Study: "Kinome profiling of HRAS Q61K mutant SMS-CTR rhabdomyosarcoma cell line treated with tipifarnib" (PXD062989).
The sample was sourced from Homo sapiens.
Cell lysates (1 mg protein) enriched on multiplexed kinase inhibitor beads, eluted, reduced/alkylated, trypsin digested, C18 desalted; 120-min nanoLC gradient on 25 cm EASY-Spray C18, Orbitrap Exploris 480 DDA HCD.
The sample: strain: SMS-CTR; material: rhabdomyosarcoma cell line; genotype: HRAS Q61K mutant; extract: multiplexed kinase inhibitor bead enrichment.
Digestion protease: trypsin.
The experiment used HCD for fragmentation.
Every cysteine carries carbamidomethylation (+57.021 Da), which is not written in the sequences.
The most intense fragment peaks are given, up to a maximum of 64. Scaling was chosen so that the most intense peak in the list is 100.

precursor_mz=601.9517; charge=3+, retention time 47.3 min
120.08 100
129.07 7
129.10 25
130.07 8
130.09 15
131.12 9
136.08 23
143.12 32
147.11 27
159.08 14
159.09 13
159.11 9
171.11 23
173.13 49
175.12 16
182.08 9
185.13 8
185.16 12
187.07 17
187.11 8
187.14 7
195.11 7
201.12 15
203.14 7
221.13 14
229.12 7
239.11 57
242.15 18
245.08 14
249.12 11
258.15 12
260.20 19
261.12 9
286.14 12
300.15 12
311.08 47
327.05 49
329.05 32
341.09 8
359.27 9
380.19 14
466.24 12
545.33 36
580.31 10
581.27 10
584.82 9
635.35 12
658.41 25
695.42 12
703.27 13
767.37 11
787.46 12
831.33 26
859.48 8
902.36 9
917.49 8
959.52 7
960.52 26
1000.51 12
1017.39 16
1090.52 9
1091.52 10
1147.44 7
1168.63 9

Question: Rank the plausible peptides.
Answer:
* FTDHSDAGADELGEVIK, high, 99%

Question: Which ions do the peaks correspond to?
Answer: 120.08 = immonium F, 129.10 = y1-H2O, 130.09 = y1-NH3, 147.11 = y1, 221.13 = a2, 249.12 = b2, 260.20 = y2, 286.14 = int(GEV), 300.15 = int(ELG), 359.27 = y3, 545.33 = y5, 658.41 = y6, 703.27 = b6, 787.46 = y7, 831.33 = b8, 902.36 = b9, 1017.39 = b10

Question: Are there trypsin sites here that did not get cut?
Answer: No site was missed.

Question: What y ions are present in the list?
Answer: y1, y2, y3, y5, y6 and y7.